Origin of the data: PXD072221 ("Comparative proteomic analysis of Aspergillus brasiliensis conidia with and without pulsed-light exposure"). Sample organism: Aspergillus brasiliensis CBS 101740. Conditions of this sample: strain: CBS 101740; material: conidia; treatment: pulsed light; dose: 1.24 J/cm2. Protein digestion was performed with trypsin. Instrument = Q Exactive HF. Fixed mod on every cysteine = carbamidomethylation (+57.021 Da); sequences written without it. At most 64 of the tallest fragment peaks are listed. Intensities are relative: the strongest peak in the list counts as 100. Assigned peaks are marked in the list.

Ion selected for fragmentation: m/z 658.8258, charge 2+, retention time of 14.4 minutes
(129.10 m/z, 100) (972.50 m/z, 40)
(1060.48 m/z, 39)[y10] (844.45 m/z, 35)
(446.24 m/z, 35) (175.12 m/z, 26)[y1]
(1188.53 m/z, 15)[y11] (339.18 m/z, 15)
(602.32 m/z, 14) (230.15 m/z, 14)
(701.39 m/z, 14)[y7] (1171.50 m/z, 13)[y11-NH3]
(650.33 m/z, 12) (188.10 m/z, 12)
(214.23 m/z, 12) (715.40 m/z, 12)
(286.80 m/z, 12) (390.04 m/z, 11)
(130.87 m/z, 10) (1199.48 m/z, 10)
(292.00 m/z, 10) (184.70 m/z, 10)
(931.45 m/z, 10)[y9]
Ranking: {"KQEDDLEAAAAR": "high"}
Chemical formula: C53H89N17O22 | Theoretical neutral mass: 1315.6368 Da | Mass error: +0.2 ppm | Matched intensity: 24% | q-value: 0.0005 | Precursor neutral mass: 1315.637 Da | Order not fixed by the main ion series: L6-A11